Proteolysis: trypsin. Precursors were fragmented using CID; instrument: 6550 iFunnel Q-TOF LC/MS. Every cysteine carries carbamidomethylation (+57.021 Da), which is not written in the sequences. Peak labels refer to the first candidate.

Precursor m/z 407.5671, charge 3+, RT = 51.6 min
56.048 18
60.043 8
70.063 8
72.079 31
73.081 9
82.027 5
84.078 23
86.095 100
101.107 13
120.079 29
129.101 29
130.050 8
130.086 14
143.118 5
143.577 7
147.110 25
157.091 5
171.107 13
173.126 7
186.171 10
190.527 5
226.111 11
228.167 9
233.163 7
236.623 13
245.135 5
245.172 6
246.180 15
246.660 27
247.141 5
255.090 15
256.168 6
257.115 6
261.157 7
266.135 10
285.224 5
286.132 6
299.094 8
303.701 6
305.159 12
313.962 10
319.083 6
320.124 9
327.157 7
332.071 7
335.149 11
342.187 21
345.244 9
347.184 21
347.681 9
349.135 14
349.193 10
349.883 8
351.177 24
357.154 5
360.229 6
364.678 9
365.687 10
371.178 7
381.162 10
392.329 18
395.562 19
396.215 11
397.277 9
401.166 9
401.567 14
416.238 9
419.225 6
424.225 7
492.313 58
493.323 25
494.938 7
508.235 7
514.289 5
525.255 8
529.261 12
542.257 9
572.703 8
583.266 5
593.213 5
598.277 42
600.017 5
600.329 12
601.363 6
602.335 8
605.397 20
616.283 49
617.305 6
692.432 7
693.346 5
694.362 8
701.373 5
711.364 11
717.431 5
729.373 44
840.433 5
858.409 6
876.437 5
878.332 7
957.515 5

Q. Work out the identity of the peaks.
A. {"147.110": "y1 +K", "246.180": "y2 +V", "345.244": "y3 +V", "173.126": "y3²⁺", "492.313": "y4 +F", "246.660": "y4²⁺", "605.397": "y5 +L", "692.432": "y6 +S", "236.623": "b4²⁺", "529.261": "b5 +G", "616.283": "b6 +S", "729.373": "b7 +L", "876.437": "b8 +F", "129.101": "y1-H2O", "130.086": "y1-NH3", "228.167": "y2-H2O", "598.277": "b6-H2O", "711.364": "b7-H2O", "957.515": "b9-H2O", "101.107": "a1", "701.373": "a7", "401.567": "p-H2O³⁺", "233.163": "int LF-CO", "247.141": "int FV", "261.157": "int LF", "401.166": "int DVEG", "60.043": "immonium S", "72.079": "immonium V", "86.095": "immonium L/I", "120.079": "immonium F"}

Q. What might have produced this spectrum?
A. KDVEGSLFVVK
Conf.: 99%

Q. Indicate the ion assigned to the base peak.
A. At m/z 86.095: immonium L/I, corresponding to the immonium ion of leucine or isoleucine.

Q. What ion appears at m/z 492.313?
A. m/z 492.313 is labelled y4, which refers to the last 4 residues (FVVK), charge 1+.